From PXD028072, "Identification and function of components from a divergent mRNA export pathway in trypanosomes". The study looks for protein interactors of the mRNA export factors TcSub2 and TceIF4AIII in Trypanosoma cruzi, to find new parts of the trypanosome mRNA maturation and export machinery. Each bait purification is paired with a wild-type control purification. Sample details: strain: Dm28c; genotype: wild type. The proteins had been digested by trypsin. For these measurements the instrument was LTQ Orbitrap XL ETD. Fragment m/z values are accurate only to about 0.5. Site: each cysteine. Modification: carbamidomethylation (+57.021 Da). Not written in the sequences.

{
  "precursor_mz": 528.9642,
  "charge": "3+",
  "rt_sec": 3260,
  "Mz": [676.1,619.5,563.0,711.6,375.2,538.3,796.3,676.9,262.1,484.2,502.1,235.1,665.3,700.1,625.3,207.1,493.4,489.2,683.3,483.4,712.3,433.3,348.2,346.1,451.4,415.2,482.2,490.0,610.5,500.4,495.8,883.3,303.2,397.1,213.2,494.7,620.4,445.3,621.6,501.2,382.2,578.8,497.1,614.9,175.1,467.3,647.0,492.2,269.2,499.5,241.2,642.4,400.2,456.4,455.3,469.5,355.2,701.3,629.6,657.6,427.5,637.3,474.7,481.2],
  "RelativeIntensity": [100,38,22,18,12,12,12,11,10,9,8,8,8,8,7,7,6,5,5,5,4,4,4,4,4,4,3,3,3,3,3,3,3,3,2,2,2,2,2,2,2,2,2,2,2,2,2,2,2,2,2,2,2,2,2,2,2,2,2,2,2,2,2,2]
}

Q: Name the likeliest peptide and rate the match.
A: YAIIFFENAAAVKK
Confidence: 99%

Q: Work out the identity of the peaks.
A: y4 at 445.3; y10^2 at 563.0; y11^2 +I at 619.5; y12^2 +I at 676.1; y13^2 +A at 711.6; b2 +YA at 235.1; b3 +I at 348.2; a2 at 207.1

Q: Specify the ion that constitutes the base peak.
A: m/z 676.1 is due to y12^2, that is, the last 12 residues (IIFFENAAAVKK), charge 2+.

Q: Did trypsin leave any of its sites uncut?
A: Cleavage was missed after K13, for a total of 1.

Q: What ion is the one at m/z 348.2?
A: The peak at m/z 348.2 belongs to b3, i.e. the first 3 residues (YAI), charge 1+.